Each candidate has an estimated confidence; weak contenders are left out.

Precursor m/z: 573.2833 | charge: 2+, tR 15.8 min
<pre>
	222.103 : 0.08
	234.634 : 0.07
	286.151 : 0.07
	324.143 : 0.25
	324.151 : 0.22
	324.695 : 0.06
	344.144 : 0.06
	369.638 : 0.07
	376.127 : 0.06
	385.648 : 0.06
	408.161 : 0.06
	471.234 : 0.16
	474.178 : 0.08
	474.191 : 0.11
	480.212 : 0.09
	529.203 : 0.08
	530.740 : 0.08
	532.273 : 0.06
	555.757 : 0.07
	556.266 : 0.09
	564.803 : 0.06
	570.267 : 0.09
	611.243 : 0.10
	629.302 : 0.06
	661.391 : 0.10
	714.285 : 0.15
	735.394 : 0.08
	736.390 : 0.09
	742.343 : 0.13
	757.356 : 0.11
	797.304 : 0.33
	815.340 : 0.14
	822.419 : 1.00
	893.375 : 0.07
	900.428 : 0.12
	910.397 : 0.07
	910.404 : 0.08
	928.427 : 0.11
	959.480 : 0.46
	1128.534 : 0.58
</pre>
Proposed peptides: {"WHSSSETIAK": "99%"}
Mods: none
Calculated mass: 1144.5513 Da
Explained intensity: 44%
Cleavages seen: 6 of 9
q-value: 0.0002
Protein: Alkyl hydroperoxide reductase C (ahpC, P0AE10)
Position in protein: 82-91
Ions assigned: 822.419 y8 | 959.480 y9 | 324.143 b2 | 471.234 y9-H2O^2+ | 714.285 b6 | 815.340 b7 | 900.428 a8 | 928.427 b8 | 735.394 y7 | 910.404 b8-H2O

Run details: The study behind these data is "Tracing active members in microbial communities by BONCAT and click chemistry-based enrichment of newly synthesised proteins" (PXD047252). Species listed for the study: Saccharomyces cerevisiae and Escherichia coli str. K-12 substr. W3110. Sample conditions: extract: newly synthesised protein eluate (amino acid-blocked streptavidin beads). Digested with trypsin. These spectra were measured on Bruker Daltonics timsTOF series.